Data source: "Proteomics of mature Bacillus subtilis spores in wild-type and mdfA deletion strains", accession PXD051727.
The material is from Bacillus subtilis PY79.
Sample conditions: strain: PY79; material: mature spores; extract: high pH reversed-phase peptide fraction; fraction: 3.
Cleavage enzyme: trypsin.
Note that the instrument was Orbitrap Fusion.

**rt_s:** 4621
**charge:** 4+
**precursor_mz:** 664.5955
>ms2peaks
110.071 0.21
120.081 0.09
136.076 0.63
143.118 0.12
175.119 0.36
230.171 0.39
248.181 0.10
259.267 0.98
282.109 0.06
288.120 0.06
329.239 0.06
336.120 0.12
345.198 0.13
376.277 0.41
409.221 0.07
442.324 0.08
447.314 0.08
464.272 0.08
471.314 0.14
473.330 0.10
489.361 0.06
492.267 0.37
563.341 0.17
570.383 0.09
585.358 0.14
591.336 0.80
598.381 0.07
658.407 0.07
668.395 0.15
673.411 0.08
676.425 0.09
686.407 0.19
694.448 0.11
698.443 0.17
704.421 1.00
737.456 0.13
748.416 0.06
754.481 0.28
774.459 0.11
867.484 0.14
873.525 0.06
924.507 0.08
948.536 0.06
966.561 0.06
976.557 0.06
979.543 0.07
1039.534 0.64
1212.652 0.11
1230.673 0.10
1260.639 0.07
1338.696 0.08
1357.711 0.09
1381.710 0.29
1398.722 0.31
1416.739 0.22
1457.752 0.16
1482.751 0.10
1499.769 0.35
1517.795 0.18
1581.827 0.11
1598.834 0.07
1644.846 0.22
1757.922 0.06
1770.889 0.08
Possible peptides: {"[TMT6plex]-DFVLYGDVTGETYPDGRPIRR": 0.90}
Monoisotopic mass: 2654.3656 Da
Precursor error: -4.8 ppm
Explained intensity: 59%
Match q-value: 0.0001
Protein match: Bis(5'-nucleosyl)-tetraphosphatase PrpE [asymmetrical] (prpE, O31614)
Protein's organism: Bacillus subtilis
Neutral mass: 2654.353 Da
Fragment ions: immonium F (120.081), immonium Y (136.076), y1 (175.119), cleaved tag (230.171), int. TGE (288.120), int. YGD (336.120), b1 (345.198), a2 (464.272), b2 (492.267), a3 (563.341), b3 (591.336), a4 (676.425), b4-18 (686.407), b4 (704.421), y6-17 (737.456), y6 (754.481), b5 (867.484), b6 (924.507), y8 (966.561), b7 (1039.534), y10 (1230.673), y12-18 (1398.722), y12 (1416.739), y13-18 (1499.769), y13 (1517.795), y14-18 (1598.834), y16-18 (1770.889)